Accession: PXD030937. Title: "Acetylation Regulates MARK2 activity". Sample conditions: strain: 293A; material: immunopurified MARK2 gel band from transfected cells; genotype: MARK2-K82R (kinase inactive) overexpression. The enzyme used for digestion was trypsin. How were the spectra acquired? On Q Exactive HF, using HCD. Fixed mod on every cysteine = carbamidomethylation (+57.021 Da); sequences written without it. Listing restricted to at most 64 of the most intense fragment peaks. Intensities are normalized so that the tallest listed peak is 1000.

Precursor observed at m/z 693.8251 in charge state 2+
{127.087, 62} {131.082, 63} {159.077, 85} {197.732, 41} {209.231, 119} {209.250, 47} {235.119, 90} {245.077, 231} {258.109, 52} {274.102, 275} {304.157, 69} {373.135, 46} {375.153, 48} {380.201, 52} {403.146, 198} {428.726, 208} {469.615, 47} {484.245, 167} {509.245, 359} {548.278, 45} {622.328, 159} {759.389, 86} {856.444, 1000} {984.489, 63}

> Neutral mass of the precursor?
Mass (neutral) 1385.636 Da, computed as (m/z − 1.00728) × 2.

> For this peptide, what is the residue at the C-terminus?
That is arginine (R).

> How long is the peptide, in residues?
Its length is 12 residues.

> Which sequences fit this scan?
SADEQPHIGNYR
Conf.: very high, 99%

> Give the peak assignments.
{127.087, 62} [n/a] {131.082, 63} [a2] {159.077, 85} [b2] {197.732, 41} [n/a] {209.231, 119} [n/a] {209.250, 47} [n/a] {235.119, 90} [internal-PH] {245.077, 231} [internal-DE] {258.109, 52} [internal-EQ] {274.102, 275} [b3] {304.157, 69} [n/a] {373.135, 46} [internal-DEQ] {375.153, 48} [a4] {380.201, 52} [y6++] {403.146, 198} [b4] {428.726, 208} [y7++] {469.615, 47} [n/a] {484.245, 167} [y8-NH3++] {509.245, 359} [y4] {548.278, 45} [y9-H2O++] {622.328, 159} [y5] {759.389, 86} [y6] {856.444, 1000} [y7] {984.489, 63} [y8]